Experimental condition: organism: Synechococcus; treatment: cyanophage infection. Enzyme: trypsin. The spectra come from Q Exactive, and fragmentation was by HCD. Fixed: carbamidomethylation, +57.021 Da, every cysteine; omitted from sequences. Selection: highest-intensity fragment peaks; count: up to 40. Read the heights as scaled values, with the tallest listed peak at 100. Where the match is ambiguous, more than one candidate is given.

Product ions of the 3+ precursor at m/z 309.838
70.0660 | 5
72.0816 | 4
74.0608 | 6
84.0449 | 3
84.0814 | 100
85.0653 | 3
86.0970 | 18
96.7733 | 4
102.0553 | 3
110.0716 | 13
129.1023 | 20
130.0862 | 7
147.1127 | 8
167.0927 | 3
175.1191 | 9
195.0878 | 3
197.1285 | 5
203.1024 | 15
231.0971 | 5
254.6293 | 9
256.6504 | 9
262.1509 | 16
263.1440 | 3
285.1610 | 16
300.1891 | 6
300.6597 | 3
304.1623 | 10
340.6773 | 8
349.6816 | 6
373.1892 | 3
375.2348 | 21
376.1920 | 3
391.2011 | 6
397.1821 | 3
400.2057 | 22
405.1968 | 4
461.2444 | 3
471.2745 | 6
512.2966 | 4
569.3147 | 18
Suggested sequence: KTEGHLSR
Confidence: 0.99
Runners-up: nothing close
Modifications: none
Formula: C38H66N14O13
Intensity explained: 76%
Backbone bonds with an ion: 7 of 7
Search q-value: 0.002
Measured neutral mass: 926.492 Da
Residues whose order the peaks leave open: none
Ion assignments:
74.0608  immonium T
84.0449  immonium E-H2O
84.0814  immonium K-NH3
86.0970  immonium L/I
102.0553  immonium E
110.0716  immonium H
167.0927  int GH-CO
175.1191  y1
195.0878  int GH
203.1024  int TE-CO
231.0971  int TE
256.6504  y4²⁺
262.1509  y2
285.1610  y5²⁺
304.1623  p-NH3³⁺
340.6773  y6-H2O²⁺
349.6816  y6²⁺
375.2348  y3
391.2011  y7-H2O²⁺
400.2057  y7²⁺
512.2966  y4
569.3147  y5